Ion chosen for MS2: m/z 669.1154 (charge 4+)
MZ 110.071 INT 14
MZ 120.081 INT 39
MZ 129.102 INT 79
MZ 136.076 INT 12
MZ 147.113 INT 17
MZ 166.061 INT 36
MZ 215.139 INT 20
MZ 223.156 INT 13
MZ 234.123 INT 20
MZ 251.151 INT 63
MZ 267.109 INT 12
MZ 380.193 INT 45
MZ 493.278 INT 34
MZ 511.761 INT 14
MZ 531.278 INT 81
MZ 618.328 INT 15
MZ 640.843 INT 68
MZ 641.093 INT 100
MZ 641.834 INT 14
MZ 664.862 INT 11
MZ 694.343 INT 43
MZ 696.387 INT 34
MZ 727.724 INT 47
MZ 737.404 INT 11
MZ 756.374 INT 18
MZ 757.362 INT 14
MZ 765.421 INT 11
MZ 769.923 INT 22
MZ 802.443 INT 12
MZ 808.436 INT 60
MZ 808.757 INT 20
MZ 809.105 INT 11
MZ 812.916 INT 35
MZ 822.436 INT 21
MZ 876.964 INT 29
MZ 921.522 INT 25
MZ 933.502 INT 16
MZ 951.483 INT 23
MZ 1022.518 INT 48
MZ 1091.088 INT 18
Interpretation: IHELPFAIKLNDFIAEKYPGTEK (prob. 99%)
Elemental formula: C126H193N29O35 | Calculated monoisotopic mass: 2672.4214 Da | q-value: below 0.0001 | Species: Cellulophaga lytica
Peaks accounted for:
MZ 110.071 INT 14 "immonium H"
MZ 120.081 INT 39 "immonium F"
MZ 129.102 INT 79 "y1-H2O"
MZ 136.076 INT 12 "immonium Y"
MZ 147.113 INT 17 "y1"
MZ 166.061 INT 36 "?"
MZ 215.139 INT 20 "?"
MZ 223.156 INT 13 "a2"
MZ 234.123 INT 20 "?"
MZ 251.151 INT 63 "b2"
MZ 267.109 INT 12 "internal HE"
MZ 380.193 INT 45 "b3"
MZ 493.278 INT 34 "b4"
MZ 511.761 INT 14 "y9 2+"
MZ 531.278 INT 81 "y5"
MZ 618.328 INT 15 "?"
MZ 640.843 INT 68 "y22 4+"
MZ 641.093 INT 100 "y22 4+ isotope"
MZ 641.834 INT 14 "y11 2+"
MZ 664.862 INT 11 "precursor-NH3 4+"
MZ 694.343 INT 43 "y6"
MZ 696.387 INT 34 "b12 2+"
MZ 727.724 INT 47 "y19 3+"
MZ 737.404 INT 11 "b6"
MZ 756.374 INT 18 "y13 2+"
MZ 757.362 INT 14 "?"
MZ 765.421 INT 11 "y20 3+"
MZ 769.923 INT 22 "b13 2+"
MZ 802.443 INT 12 "?"
MZ 808.436 INT 60 "b7"
MZ 808.757 INT 20 "?"
MZ 809.105 INT 11 "?"
MZ 812.916 INT 35 "y14 2+"
MZ 822.436 INT 21 "y7"
MZ 876.964 INT 29 "y15 2+"
MZ 921.522 INT 25 "b8"
MZ 933.502 INT 16 "y16 2+"
MZ 951.483 INT 23 "y8"
MZ 1022.518 INT 48 "y9"
MZ 1091.088 INT 18 "y19 2+"

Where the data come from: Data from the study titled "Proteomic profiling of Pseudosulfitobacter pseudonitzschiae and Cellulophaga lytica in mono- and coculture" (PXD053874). Species listed for the study: Cellulophaga lytica and Pseudosulfitobacter pseudonitzschiae. The digest was prepared with trypsin. Acquisition details: instrument Orbitrap Exploris 480, fragmentation HCD.